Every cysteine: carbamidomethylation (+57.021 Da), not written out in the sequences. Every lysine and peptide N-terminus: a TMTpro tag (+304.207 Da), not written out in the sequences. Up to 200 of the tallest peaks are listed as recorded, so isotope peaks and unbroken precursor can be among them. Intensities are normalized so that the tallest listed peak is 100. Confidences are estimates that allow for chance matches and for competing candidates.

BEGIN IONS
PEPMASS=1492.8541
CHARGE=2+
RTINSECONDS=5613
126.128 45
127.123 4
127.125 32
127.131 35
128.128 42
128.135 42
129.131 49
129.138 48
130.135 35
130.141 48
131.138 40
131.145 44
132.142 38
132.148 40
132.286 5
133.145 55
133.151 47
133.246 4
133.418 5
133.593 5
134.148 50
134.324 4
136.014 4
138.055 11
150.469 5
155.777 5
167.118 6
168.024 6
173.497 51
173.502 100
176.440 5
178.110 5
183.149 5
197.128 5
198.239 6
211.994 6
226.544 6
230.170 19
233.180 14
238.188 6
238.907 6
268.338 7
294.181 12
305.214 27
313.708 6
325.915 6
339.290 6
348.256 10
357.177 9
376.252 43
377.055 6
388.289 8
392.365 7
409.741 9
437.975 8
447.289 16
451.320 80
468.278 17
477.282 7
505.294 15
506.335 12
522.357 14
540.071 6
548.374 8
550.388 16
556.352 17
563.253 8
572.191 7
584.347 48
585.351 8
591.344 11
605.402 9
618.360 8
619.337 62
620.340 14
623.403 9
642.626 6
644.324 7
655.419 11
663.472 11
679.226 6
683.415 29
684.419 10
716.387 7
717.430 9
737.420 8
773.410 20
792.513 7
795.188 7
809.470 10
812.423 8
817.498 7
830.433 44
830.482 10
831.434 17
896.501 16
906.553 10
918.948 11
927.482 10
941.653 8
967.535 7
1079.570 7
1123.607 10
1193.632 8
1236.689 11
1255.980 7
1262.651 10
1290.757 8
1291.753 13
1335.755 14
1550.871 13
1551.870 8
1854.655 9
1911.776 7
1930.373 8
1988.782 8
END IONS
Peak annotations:
y1+ 451.320
y2+ 522.357
y3+ 623.403
y5+ 809.470
y6+ 896.501
y7+ 967.535
y10+ 1290.757
y12+ 1550.871
b1+ 376.252
b2+ 505.294
b3+ 619.337
b4+ 716.387
b5+ 773.410
b6+ 830.433
b7+ 927.482
b9+ 1123.607
b10+ 1236.689
b11+ 1335.755
b6-H2O+ 812.423
a1+ 348.256
a3+ 591.344
internal PPV 294.181
internal PPVLV 506.335
internal PYPIL 584.347
internal PPVLVV 605.402
tag ion 305.214
reporter ion 126.128
reporter ion 127.123
reporter ion 127.125
reporter ion 127.131
reporter ion 128.128
reporter ion 128.135
reporter ion 129.131
reporter ion 129.138
reporter ion 130.135
reporter ion 130.141
reporter ion 131.138
reporter ion 131.145
reporter ion 132.142
reporter ion 132.148
reporter ion 133.145
reporter ion 133.151
reporter ion 134.148
internal PYPIL isotope 585.351
b3+ isotope 620.340
b6+ isotope 831.434
y10+ isotope 1291.753
y12+ isotope 1551.870
Best candidate: AENPGGPPVLVVPYPILASGETAK (99%)
Modifications: only the fixed ones
Molecular formula: C125[13C]14H224N28[15N]4O39
Bond coverage: 18 of 23
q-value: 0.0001
Precursor neutral mass: 2983.694 Da

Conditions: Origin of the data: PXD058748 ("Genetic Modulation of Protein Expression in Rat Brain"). Sample: Rattus norvegicus. Sample details: material: whole brain. The proteins were cleaved with trypsin. Precursors were fragmented using HCD; instrument: Orbitrap Fusion.